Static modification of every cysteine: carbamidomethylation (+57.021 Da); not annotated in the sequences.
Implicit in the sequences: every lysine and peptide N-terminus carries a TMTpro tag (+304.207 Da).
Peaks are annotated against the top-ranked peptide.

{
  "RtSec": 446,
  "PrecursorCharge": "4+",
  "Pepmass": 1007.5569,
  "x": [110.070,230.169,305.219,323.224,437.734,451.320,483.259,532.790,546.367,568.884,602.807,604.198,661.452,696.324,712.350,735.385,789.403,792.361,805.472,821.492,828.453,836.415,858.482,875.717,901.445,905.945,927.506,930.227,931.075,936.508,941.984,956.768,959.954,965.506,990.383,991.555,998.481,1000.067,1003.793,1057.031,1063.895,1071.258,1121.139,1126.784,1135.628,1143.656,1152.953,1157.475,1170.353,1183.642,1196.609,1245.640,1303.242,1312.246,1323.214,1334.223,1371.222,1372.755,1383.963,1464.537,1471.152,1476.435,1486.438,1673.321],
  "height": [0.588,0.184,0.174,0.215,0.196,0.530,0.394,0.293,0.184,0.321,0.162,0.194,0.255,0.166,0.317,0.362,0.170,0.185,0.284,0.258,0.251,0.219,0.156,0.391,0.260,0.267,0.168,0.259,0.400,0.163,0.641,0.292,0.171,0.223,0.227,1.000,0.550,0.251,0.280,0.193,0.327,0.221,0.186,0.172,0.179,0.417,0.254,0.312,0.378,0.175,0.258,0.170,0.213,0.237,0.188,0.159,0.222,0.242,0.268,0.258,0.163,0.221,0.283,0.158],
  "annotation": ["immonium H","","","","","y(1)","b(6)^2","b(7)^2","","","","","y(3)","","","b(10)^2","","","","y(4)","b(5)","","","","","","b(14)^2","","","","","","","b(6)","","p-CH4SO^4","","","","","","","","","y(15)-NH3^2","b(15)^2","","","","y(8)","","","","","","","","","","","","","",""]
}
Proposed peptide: ALSDHHVYLEGTLLKPNM[+15.9949]VTPGHACPIK
Assignment confidence: 0.90
Modified residues: oxidation on M18
Chemical formula: C162[13C]21H295N41[15N]6O49S2
Monoisotopic mass: 4026.2005 Da
Precursor error: -0.5 ppm
Share of listed intensity explained: 29%
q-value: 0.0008
Protein's organism: Homo sapiens
Neutral mass: 4026.198 Da
Order not fixed by the main ion series: A1-H5, Y8-E10, G11-L14, P16-T20, P21-A24, P26-I27

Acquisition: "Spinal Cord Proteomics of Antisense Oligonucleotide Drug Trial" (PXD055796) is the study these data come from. The origin of the sample is Homo sapiens. Sample details: run type: fraction series; material: spinal cord tissue; extract: high-pH reversed-phase peptide fraction; fraction: 24. The peptides come from proteins digested with trypsin. Fragmentation by HCD; spectra measured on Orbitrap Astral.